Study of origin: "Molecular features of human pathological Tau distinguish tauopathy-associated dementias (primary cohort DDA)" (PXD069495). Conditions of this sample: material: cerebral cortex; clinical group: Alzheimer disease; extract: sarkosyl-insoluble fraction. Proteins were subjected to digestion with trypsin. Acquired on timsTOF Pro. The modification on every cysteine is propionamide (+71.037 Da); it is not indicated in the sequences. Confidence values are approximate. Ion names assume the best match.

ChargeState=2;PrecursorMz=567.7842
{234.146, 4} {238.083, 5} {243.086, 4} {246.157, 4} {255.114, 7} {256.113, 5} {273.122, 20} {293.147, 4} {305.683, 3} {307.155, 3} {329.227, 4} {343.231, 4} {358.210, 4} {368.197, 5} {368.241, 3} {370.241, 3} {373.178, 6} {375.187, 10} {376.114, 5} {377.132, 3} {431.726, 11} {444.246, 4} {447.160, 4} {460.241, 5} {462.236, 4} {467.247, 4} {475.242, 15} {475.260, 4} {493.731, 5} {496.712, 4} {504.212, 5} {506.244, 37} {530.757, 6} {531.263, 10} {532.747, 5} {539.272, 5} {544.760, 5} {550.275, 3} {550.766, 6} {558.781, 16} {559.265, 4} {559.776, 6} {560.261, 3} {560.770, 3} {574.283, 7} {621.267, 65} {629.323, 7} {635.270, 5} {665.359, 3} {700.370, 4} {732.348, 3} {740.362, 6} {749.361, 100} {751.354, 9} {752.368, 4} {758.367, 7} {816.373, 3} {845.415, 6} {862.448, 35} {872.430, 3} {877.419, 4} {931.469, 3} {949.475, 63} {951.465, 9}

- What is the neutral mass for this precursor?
  1133.554 Da, i.e. (m/z − 1.00728) × 2.

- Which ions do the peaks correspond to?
  y(2) at 246.157, b(3)-H2O at 255.114, b(3) at 273.122, b(4)-H2O at 368.197, y(6)++ at 375.187, y(7)++ at 431.726, int SLKD at 444.246, y(8)++ at 475.242, int KDEM at 504.212, y(4) at 506.244, y(9)-NH3++ at 530.757, y(9)++ at 539.272, precursor-H2O++ at 558.781, precursor-NH3++ at 559.265, y(5) at 621.267, b(6) at 629.323, b(7)-H2O at 740.362, y(6) at 749.361, b(7) at 758.367, y(7)-NH3 at 845.415, y(7) at 862.448, y(8)-H2O at 931.469, y(8) at 949.475

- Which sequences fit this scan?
  GQSLKDEMAR
Reliability: secure

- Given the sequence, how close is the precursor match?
  Calculated m/z 567.7822 implies an error of +3.5 ppm.